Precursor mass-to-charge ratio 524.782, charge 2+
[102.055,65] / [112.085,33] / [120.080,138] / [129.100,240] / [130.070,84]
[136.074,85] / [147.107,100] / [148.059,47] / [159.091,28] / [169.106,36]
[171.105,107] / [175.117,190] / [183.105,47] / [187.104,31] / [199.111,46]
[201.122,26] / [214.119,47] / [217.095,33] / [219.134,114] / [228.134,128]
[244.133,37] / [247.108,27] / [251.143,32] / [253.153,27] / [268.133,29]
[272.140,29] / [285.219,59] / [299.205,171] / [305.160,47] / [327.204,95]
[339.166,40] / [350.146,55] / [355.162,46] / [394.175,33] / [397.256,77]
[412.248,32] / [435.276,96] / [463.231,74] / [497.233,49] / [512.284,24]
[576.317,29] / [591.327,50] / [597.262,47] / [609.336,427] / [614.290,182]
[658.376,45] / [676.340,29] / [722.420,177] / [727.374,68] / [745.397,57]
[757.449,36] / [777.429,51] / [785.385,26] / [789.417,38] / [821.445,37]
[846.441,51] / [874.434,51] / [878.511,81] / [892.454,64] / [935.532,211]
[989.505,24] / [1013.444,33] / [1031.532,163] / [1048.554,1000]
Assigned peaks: 175.117 = y1; 435.276 = y3; 777.429 = y6; 892.454 = y7; 272.140 = b2; 614.290 = b5; 727.374 = b6; 874.434 = b7; 305.160 = y2-NH3; 597.262 = b5-NH3; 1048.554 = p; 120.080 = immonium F
Candidate peptides:
1. RDVQDIFR, 98%
Chemical formula: C45H73N15O14 | Explained intensity: 35% | Cleavages seen: 5 of 7

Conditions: Enzymatic digestion was performed using trypsin.